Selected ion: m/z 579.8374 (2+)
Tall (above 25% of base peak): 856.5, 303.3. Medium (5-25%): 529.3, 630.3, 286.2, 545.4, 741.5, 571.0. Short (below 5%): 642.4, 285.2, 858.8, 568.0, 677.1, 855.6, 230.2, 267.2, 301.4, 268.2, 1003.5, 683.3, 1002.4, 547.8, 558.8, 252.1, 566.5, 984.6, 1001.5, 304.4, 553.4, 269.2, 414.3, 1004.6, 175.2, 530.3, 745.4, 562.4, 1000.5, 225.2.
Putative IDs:
* [TMT6plex]-ALDLVDQR (very strong)
Modified residues: a TMT 6/10/11-plex tag on the N-terminus; Elemental formula: C47[13C]4H88N13[15N]O16; Monoisotopic mass: 1157.6607 Da; Error: -0.4 ppm; Share of listed intensity explained: 84%; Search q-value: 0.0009; Organism: Paratrimastix pyriformis; Precursor neutral mass: 1157.660 Da; Order taken from the database: L2-D3, Q7-R8
Ion assignments: 856.5 is b6; 303.3 is y2; 529.3 is b3; 630.3 is y5; 286.2 is y2-NH3; 741.5 is b5; 571.0 is p-H2O^2; 642.4 is b4; 285.2 is y2-H2O; 858.8 is y7; 530.3 is b3 13C

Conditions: Sample origin: Paratrimastix pyriformis. Sample conditions: material: cells; tmt channels: differential centrifugation subcellular fractions (LOPIT). Protease used: trypsin. Acquired on Orbitrap Fusion with CID. MS2 resolution: low (0.5 m/z tolerance).